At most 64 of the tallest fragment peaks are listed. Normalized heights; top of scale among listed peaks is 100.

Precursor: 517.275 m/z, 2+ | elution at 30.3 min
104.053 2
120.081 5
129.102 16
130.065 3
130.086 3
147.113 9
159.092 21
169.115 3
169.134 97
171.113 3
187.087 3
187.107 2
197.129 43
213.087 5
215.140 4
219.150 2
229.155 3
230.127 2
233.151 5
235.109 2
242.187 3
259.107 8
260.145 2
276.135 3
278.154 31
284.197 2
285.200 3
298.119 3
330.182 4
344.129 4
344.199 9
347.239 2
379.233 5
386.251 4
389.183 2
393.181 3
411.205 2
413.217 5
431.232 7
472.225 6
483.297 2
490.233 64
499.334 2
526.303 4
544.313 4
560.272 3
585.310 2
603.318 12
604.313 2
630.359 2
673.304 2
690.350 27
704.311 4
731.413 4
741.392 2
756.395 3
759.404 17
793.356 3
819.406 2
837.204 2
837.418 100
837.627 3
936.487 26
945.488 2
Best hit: PVFSLPDMK - confident
Mods: none | Molecular formula: C48H76N10O13S | Theoretical neutral mass: 1032.5314 Da | Intensity explained: 78% | Bond coverage: 8 of 8 | Measured neutral mass: 1032.535 Da
Labelled peaks: y1 +K (147.113); y2 +M (278.154); y3 +D (393.181); y4 +P (490.233); y5 +L (603.318); y6 +S (690.350); y7 +F (837.418); y8 +V (936.487); b2 +PV (197.129); b3 +F (344.199); b4 +S (431.232); b5 +L (544.313); b7 +PD (756.395); y1-H2O (129.102); y1-NH3 (130.086); y2-H2O (260.145); y4-H2O (472.225); y5-H2O (585.310); y7-H2O (819.406); b4-H2O (413.217); b5-H2O (526.303); a2 (169.134); int(PD) (213.087); int(FS) (235.109); int(PDM) (344.129); Imm-M (104.053); Imm-F (120.081)

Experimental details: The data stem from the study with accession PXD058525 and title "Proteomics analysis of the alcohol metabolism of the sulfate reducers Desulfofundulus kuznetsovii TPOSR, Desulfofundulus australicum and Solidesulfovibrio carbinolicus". Sample conditions: organism: Desulfofundulus kuznetsovii; strain: TPOSR; material: cells; genotype: wild type; treatment: electron donor: lactate (control); dose: 20 mM; time: mid-exponential phase; setting: 55 °C. Proteolysis: trypsin. Fragmentation: HCD; instrument: Orbitrap Exploris 480.